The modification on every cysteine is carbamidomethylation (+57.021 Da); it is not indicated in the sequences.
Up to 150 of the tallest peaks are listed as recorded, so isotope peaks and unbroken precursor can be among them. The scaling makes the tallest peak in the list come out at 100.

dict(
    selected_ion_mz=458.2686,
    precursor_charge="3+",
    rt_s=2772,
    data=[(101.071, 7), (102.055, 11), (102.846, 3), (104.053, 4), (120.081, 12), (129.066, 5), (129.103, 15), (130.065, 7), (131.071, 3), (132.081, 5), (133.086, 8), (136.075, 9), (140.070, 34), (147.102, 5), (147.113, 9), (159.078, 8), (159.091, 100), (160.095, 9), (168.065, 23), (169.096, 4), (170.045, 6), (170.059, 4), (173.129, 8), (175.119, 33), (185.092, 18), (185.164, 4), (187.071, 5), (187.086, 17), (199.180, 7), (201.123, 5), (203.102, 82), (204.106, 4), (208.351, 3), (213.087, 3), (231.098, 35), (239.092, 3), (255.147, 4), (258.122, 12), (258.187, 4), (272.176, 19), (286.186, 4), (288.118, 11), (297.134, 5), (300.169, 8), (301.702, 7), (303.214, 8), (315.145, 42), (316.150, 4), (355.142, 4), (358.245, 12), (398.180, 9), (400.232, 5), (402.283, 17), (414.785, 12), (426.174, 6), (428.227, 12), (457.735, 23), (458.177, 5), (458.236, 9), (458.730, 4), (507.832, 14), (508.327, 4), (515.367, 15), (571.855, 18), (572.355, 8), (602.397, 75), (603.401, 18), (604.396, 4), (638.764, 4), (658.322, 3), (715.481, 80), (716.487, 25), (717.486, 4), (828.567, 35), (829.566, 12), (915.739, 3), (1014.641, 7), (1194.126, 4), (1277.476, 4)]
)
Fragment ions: y1 +R = 175.119; y2 +K = 303.214; y3 +V = 402.283; y4 +L = 515.367; y4^2+ = 258.187; y5 +S = 602.397; y5^2+ = 301.702; y6 +L = 715.481; y6^2+ = 358.245; y7 +I = 828.567; y7^2+ = 414.785; y8 +W = 1014.641; y10^2+ +GA = 571.855; b2 +TE = 231.098; b3 +G = 288.118; b6 +AWI = 658.322; y2-NH3 = 286.186; b2-H2O = 213.087; a2 = 203.102; internal GA-CO = 101.071; internal GA = 129.066; internal EG-CO = 159.078; internal LS-CO = 173.129; internal EG = 187.071; internal LS = 201.123; internal AW = 258.122; internal WI-CO = 272.176; internal WI = 300.169; internal GAW = 315.145; internal GAWI = 428.227; imm(E) = 102.055; imm(W) = 159.091; imm(W) M+1 = 160.095; a2 M+1 = 204.106; internal GAW M+1 = 316.150; y10^2+ M+1 = 572.355; y5 M+1 = 603.401; y6 M+1 = 716.487; y6 M+2 = 717.486; y7 M+1 = 829.566
Assignment: TEGAWILSLVKR
Estimated confidence: 99%
Formula: C63H105N17O17
Theoretical neutral mass: 1371.7874 Da
Cleavages seen: 10 of 11
Species: Salmo salar
Neutral mass: 1371.784 Da
Stretches of unproven order: T1-E2

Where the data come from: The sample was taken from Salmo salar. Sample details: material: blood serum. Digest: trypsin. The spectra come from Q Exactive, and fragmentation was by HCD.